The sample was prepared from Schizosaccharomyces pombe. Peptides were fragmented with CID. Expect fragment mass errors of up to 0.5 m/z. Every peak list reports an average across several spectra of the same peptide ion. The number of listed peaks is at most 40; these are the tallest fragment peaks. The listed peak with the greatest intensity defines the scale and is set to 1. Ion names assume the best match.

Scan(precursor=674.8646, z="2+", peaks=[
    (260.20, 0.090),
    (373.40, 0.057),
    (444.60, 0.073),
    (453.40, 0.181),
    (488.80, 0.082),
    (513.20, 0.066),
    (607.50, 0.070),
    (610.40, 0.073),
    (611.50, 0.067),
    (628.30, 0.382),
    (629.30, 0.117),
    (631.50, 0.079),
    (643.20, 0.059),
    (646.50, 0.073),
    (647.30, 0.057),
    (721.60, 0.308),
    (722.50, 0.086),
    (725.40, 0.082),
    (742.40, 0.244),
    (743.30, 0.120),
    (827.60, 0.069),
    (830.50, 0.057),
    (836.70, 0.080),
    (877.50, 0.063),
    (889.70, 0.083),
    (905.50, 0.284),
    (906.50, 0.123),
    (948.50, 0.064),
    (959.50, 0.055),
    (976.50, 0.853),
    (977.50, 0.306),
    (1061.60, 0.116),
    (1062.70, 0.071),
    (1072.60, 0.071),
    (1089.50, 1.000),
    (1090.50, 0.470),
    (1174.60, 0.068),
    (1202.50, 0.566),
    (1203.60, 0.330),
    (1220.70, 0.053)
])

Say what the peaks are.
y2: 260.20
y3: 373.40
y5: 607.50
y6: 721.60
b4: 513.20
b5: 628.30
b6: 742.40
b7: 905.50
b7 2+: 453.40
b8: 976.50
b8 2+: 488.80
b9: 1089.50
b10: 1202.50
b5-H2O: 610.40
b6-NH3: 725.40
b8-NH3: 959.50
b9-NH3: 1072.60
a7: 877.50
y9-H2O or a9: 1061.60
b5 isotope: 629.30
y6 isotope: 722.50
b6 isotope: 743.30
b7 isotope: 906.50
b8 isotope: 977.50
b9 isotope: 1090.50
b10 isotope: 1203.60

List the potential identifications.
RLNEDNYALLK (prob. 99%)

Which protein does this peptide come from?
V-type proton ATPase subunit H (vma13, O14265), residues 361 to 371.

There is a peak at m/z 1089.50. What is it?
m/z 1089.50 is identified as b9, representing the first 9 residues (RLNEDNYAL), charge 1+.